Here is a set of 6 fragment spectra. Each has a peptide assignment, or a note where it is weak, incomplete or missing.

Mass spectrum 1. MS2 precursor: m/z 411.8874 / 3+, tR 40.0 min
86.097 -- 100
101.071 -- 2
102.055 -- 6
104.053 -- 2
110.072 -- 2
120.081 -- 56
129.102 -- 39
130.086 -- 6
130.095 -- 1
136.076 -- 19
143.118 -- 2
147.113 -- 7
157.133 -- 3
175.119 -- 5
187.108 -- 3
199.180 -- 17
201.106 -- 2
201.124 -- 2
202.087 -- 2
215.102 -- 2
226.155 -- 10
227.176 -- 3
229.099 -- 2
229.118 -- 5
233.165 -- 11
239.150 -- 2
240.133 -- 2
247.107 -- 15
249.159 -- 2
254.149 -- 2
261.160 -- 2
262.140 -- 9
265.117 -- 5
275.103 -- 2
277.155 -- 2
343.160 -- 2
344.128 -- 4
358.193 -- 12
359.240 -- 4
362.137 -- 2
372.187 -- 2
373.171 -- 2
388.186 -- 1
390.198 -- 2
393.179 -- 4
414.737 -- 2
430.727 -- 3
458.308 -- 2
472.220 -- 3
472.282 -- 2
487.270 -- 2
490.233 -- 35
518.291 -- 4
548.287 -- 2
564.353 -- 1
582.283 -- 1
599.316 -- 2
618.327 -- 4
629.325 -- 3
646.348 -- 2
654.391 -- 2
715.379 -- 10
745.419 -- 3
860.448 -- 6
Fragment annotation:
147.113 → y1
262.140 → y2
393.179 → y3
490.233 → y4
618.327 → y5
715.379 → y6
358.193 → y6(2+)
414.737 → y7(2+)
129.102 → y1-H2O
130.086 → y1-NH3
472.220 → y4-H2O
275.103 → b2-H2O
388.186 → b3-H2O
102.055 → a1
265.117 → a2
199.180 → internal II-CO
201.106 → internal PM-CO
226.155 → internal PK
227.176 → internal II
229.099 → internal PM
249.159 → internal YI-CO
277.155 → internal YI
344.128 → internal PMD
86.097 → imm(L/I)
104.053 → imm(M)
136.076 → imm(Y)
ID: EYIIPKPMDK
Posterior probability: 0.90

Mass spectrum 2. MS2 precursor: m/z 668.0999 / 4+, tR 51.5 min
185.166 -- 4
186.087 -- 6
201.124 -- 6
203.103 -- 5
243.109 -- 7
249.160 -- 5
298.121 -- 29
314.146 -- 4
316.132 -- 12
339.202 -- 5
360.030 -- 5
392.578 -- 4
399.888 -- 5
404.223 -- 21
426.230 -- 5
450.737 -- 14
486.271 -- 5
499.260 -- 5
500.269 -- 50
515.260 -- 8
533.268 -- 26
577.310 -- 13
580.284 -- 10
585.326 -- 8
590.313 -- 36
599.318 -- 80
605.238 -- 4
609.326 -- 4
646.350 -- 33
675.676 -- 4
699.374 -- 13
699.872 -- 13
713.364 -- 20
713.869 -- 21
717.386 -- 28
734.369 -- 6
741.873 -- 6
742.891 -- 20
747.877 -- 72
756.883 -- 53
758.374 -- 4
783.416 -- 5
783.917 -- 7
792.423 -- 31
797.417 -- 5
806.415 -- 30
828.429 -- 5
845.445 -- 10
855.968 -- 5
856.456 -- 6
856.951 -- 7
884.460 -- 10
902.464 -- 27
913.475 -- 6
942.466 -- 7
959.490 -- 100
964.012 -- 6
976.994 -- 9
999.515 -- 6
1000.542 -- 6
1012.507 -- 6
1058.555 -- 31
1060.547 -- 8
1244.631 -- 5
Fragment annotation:
1058.555 → y10
450.737 → b8(2+)
500.269 → b9(2+)
599.318 → b11(2+)
713.364 → b13(2+)
756.883 → b14(2+)
806.415 → b15(2+)
590.313 → b11-H2O(2+)
747.877 → b14-H2O(2+)
797.417 → b15-H2O(2+)
243.109 → internal GGQ
298.121 → internal PMS-H2O
314.146 → internal GGQA
316.132 → internal PMS
713.869 → b13(2+)+i
ID: RRTESAQAVPTPMSVIGGQALESQR
Posterior probability: 0.90

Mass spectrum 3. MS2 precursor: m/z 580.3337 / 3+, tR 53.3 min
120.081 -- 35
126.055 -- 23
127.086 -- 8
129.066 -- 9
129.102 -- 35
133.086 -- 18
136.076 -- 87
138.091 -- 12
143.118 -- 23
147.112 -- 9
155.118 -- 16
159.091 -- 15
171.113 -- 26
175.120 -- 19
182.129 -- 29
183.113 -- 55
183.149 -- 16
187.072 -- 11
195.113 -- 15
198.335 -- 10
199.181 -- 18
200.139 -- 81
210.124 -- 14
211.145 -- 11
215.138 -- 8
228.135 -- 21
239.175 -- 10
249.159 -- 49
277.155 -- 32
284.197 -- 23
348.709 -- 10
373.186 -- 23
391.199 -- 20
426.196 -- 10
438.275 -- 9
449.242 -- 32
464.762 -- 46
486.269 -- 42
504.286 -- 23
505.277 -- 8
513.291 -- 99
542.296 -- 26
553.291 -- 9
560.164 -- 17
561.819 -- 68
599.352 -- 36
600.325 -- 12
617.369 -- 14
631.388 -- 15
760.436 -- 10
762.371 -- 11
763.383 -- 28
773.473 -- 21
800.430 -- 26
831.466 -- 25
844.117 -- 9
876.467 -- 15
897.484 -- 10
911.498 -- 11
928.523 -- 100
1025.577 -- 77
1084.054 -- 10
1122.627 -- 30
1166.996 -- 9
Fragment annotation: none
ID: none found

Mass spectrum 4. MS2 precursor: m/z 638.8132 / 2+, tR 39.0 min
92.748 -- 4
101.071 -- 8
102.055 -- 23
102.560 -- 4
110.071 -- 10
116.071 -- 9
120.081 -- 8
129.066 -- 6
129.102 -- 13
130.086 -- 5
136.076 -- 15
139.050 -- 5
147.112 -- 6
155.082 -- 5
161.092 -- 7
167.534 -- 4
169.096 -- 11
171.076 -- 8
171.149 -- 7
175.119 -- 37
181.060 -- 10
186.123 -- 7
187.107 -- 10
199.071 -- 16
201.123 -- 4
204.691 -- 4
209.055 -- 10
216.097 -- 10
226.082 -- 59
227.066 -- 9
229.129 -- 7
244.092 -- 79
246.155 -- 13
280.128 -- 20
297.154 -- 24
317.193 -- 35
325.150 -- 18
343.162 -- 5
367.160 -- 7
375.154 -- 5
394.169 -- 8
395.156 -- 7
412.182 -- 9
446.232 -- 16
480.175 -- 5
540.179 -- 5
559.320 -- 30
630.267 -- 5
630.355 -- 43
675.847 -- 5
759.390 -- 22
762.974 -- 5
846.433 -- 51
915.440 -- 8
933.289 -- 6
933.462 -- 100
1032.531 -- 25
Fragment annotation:
175.119 → y1
246.155 → y2
317.193 → y3
446.232 → y4
559.320 → y5
630.355 → y6
759.390 → y7
846.433 → y8
933.462 → y9
1032.531 → y10
244.092 → b2
343.162 → b3
229.129 → y2-NH3
226.082 → b2-H2O
227.066 → b2-NH3
325.150 → b3-H2O
412.182 → b4-H2O
102.055 → a1
216.097 → a2
169.096 → internal VS-H2O
187.107 → internal VS
ID: ENVSSEALEAAR picked at isotope +1
Posterior probability: 0.90

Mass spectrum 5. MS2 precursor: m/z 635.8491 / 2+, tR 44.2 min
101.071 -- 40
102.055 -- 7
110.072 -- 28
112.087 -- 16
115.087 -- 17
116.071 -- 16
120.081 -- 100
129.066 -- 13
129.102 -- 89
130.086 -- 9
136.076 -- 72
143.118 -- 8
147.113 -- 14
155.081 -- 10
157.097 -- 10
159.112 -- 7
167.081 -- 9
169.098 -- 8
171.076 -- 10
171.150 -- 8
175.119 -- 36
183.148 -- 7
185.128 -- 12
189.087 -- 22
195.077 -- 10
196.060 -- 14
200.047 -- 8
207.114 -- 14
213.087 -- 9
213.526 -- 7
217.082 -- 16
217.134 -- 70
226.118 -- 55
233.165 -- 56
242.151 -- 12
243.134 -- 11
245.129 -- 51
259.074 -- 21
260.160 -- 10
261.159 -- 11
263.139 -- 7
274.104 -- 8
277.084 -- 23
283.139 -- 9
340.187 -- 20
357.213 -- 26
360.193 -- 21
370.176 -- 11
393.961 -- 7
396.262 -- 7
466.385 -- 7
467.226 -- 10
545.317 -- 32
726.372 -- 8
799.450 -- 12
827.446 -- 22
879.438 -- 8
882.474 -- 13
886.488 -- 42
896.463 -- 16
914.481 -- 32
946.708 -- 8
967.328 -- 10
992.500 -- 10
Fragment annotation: none
ID: no confident match

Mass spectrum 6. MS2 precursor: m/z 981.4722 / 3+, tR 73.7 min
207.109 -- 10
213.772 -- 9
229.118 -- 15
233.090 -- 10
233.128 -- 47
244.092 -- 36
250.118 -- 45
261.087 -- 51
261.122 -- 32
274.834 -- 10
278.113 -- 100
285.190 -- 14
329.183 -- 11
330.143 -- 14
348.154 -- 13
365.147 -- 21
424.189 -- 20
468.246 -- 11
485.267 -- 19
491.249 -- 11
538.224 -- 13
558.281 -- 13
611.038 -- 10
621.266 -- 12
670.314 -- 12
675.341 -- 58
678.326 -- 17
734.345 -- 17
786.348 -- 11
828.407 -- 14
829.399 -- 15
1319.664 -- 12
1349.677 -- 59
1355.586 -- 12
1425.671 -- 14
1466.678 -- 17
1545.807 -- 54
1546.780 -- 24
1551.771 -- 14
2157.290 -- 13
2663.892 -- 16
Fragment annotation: none
ID: unidentified

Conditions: Digested with trypsin. Acquisition: HCD on Q Exactive.